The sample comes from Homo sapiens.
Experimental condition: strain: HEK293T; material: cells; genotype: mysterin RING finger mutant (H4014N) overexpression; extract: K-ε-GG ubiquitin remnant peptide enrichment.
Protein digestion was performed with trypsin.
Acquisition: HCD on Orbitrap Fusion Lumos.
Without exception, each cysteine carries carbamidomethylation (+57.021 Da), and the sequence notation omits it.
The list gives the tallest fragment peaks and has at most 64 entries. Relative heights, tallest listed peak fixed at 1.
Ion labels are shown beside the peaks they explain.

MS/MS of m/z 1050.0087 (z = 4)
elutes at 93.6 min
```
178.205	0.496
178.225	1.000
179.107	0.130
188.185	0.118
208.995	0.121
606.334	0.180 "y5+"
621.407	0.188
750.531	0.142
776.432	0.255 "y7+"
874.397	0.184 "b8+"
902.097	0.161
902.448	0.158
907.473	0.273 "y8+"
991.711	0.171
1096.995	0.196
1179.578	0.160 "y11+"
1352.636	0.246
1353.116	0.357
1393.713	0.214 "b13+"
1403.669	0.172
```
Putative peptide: AAYPDLENPPLLVTPSQQAK(gg)FGDYQCNSAMGISQMLK
Reliability: 0.60
Runners-up: another sequence or form (0.40)